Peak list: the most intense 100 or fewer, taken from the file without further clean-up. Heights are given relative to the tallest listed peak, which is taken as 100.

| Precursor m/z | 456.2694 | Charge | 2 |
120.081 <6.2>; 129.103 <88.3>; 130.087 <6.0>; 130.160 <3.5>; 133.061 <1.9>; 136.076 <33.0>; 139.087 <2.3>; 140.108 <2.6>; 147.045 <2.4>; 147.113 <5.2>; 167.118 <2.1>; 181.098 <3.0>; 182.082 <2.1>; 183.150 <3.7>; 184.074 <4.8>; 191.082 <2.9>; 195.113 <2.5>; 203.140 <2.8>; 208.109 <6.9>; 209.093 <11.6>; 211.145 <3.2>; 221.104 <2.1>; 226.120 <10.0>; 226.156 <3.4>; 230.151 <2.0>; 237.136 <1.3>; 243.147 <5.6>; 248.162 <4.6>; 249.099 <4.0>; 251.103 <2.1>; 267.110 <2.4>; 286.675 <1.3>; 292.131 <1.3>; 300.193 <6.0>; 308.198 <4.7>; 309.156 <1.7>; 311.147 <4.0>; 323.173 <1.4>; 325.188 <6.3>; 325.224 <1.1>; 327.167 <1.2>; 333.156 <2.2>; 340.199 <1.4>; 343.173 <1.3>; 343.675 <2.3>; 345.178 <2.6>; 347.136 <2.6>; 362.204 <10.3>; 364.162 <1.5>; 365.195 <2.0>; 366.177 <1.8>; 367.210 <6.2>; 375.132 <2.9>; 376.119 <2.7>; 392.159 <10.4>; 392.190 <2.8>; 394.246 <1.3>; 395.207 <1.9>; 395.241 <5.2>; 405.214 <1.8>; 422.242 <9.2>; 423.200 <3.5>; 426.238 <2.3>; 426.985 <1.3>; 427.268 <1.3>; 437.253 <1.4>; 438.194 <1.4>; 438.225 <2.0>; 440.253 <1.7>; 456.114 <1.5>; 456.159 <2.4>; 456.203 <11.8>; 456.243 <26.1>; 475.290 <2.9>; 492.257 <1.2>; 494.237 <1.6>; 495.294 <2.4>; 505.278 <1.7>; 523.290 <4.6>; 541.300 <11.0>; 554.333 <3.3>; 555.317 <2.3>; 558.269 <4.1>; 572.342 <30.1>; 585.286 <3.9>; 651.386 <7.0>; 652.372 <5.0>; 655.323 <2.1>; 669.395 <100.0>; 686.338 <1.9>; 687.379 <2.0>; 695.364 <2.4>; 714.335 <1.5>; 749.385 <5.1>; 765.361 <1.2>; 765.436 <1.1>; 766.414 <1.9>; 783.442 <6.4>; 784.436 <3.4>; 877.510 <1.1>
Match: KNPPINTK
Chance of being right: 99%
Mods: none
Chemical formula: C40H70N12O12
Theoretical neutral mass: 910.5236 Da
Precursor error: +0.7 ppm
Share of listed intensity explained: 54%
Bonds covered: 7 of 7
Measured neutral mass: 910.524 Da
Residues whose order the peaks leave open: none
Annotation:
669.40	y6
129.10	y1-18
572.34	y5
362.20	y3
226.12	b2-17
422.24	NPPI internal
651.39	y6-18
783.44	y7
325.19	PIN internal
130.09	y1-17
243.15	b2
147.11	y1
652.37	y6-17
308.20	PPI internal
248.16	y2
523.29	PPINT internal
554.33	y5-18
475.29	y4
345.18	y3-17
555.32	y5-17
426.24	PINT internal
230.15	y2-18
766.41	y7-17
309.16	NPP internal
340.20	b3
437.25	b4
323.17	b3-17
286.68	y5(2+)
765.44	b7
Probable second peptide in the scan: GAYREHPYGRY (3+, m/z 456.89): y1 182.08, b3 292.13, y3 395.21, y4 558.27, y5 655.32, b6 714.34

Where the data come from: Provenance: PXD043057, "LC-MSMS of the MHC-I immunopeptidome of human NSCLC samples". Source species: Homo sapiens. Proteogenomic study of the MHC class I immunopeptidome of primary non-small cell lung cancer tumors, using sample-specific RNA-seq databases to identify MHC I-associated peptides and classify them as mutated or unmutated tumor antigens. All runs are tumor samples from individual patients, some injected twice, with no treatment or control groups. Conditions of this sample: material: lung tumor tissue; clinical group: non-small cell lung carcinoma; extract: MHC class I immunoprecipitation (W6/32), eluted peptides. The peptides under study were measured in the absence of a protease digestion step. Instrument: orbitrap.